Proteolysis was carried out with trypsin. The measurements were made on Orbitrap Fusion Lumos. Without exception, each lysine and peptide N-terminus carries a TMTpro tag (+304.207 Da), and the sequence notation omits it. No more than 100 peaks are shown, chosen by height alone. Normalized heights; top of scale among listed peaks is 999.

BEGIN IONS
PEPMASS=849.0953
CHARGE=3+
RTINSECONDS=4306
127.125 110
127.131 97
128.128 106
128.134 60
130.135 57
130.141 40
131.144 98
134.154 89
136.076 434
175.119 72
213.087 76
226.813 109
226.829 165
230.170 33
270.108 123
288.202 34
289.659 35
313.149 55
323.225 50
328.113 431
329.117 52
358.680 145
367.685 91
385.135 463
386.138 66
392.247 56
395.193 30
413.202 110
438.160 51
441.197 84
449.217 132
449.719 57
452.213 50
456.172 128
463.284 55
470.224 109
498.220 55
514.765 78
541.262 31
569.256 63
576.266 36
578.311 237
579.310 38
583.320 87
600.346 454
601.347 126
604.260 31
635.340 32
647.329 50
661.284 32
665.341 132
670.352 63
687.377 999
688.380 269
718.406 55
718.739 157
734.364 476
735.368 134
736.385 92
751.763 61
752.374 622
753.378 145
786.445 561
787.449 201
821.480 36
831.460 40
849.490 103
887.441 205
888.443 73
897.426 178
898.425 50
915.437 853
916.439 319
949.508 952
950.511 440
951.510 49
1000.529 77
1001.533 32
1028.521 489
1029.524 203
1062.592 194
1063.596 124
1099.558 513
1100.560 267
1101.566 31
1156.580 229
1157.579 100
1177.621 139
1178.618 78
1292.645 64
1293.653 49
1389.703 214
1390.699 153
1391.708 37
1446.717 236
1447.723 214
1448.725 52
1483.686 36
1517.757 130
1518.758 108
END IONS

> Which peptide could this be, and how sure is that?
* SADSSYLAGPDDIYVSPSQIR (prob. 0.99)

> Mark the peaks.
* 127.125 = tag reporter
* 127.131 = tag reporter
* 128.128 = tag reporter
* 128.134 = tag reporter
* 130.135 = tag reporter
* 130.141 = tag reporter
* 131.144 = tag reporter
* 134.154 = tag reporter
* 136.076 = Imm-Y
* 175.119 = y1
* 213.087 = internal PD
* 270.108 = internal GPD
* 288.202 = y2
* 313.149 = internal PSQ
* 328.113 = internal PDD
* 329.117 = internal PDD 13C
* 385.135 = internal GPDD
* 386.138 = internal GPDD 13C
* 392.247 = b1
* 441.197 = internal PDDI
* 463.284 = b2
* 578.311 = b3
* 579.310 = b3 13C
* 583.320 = y5-NH3
* 600.346 = y5
* 601.347 = y5 13C
* 604.260 = internal PDDIY
* 647.329 = b4-H2O
* 665.341 = b4
* 670.352 = y6-NH3
* 687.377 = y6
* 688.380 = y6 13C
* 734.364 = b5-H2O
* 735.368 = b5-H2O 13C
* 752.374 = b5
* 753.378 = b5 13C
* 786.445 = y7
* 787.449 = y7 13C
* 887.441 = a6
* 888.443 = a6 13C
* 897.426 = b6-H2O
* 898.425 = b6-H2O 13C
* 915.437 = b6
* 916.439 = b6 13C
* 949.508 = y8
* 950.511 = y8 13C
* 951.510 = y8 13C2
* 1000.529 = a7
* 1001.533 = a7 13C
* 1028.521 = b7
* 1029.524 = b7 13C
* 1062.592 = y9
* 1063.596 = y9 13C
* 1099.558 = b8
* 1100.560 = b8 13C
* 1101.566 = b8 13C2
* 1156.580 = b9
* 1157.579 = b9 13C
* 1177.621 = y10
* 1178.618 = y10 13C
* 1292.645 = y11
* 1293.653 = y11 13C
* 1389.703 = y12
* 1390.699 = y12 13C
* 1391.708 = y12 13C2
* 1446.717 = y13
* 1447.723 = y13 13C
* 1448.725 = y13 13C2
* 1483.686 = b12
* 1517.757 = y14
* 1518.758 = y14 13C